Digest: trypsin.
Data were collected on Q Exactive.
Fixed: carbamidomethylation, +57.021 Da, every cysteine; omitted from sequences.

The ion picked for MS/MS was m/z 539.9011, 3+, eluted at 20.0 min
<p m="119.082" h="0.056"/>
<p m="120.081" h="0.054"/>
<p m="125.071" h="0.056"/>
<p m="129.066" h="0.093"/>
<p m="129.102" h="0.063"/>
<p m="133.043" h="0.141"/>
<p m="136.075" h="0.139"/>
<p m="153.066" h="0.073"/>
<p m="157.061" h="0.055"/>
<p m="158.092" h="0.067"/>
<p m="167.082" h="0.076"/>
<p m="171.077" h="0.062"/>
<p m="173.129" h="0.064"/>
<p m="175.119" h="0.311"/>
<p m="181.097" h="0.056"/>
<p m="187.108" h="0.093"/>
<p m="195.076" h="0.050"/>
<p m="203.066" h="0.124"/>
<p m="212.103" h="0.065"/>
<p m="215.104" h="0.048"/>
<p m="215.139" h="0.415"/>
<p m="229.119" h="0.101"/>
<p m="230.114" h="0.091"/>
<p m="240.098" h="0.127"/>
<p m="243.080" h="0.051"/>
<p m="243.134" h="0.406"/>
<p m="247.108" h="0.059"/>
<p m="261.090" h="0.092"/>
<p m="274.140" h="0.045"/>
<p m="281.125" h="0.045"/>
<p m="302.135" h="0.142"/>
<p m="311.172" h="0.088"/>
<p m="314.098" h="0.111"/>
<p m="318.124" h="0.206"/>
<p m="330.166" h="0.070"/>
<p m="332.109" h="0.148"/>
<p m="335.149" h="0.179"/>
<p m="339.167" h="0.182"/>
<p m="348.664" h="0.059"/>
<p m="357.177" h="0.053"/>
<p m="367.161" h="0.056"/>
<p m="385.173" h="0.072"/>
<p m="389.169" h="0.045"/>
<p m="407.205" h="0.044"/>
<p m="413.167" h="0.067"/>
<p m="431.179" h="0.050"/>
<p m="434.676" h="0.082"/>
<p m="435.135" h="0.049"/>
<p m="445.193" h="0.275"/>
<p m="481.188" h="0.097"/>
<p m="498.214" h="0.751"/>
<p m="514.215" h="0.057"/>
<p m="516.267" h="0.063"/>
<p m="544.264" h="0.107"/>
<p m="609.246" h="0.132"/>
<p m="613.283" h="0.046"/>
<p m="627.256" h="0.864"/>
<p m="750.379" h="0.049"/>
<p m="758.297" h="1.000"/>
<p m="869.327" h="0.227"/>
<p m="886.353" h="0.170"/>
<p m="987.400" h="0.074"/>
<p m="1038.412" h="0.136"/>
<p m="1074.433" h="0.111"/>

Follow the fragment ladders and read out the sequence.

Since the precursor at m/z 539.9011 has charge 3+, its neutral mass is 1616.681 Da.

Start at 19.018 (water plus a proton) and follow the y series from the C-terminus:
y1 175.119: +156.101 = R
y2 335.149: +160.030 = C(+57.02)
y3 498.214: +163.065 = Y
y4 627.256: +129.042 = E
y5 758.297: +131.041 = M
y6 886.353: +128.056 = Q
y7 987.400: +101.047 = T
y8 1074.433: +87.033 = S
Remainder from the last y ion to MH+: 543.26 = an unassigned stretch

b series, read from the N-terminus, starting from a proton (1.007):
b2 243.134: +242.127 = a gap that may be E + L/I, or K + N (this step gives no order)
b3 330.166: +87.032 = S
b4 445.193: +115.027 = D
b5 544.264: +99.071 = V

That gives <gap 242.127>SDVSTQMEYCR; these steps do not settle the rest.

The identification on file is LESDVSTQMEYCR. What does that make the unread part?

242.127 = LE (calculated 242.127)
The peptide's calculated mass is 1616.681 Da.

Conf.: 99%
Peak labels: 133.043 (C(cam) immonium), 136.075 (Y immonium), 158.092 (y1-NH3), 175.119 (y1), 187.108 (int VS), 203.066 (int SD), 212.103 (int TQ-H2O), 215.104 (int DV), 215.139 (a2), 230.114 (int TQ), 243.080 (int ME-H2O), 243.134 (b2), 261.090 (int ME), 302.135 (int SDV), 314.098 (int ESD-H2O), 318.124 (y2-NH3), 330.166 (b3), 332.109 (int ESD), 335.149 (y2), 389.169 (int SDVS), 431.179 (int ESDV), 434.676 (y6-H2O++), 445.193 (b4), 481.188 (y3-NH3), 498.214 (y3), 516.267 (a5), 544.264 (b5), 609.246 (y4-H2O), 613.283 (b6-H2O), 627.256 (y4), 758.297 (y5), 869.327 (y6-NH3), 886.353 (y6), 987.400 (y7), 1074.433 (y8)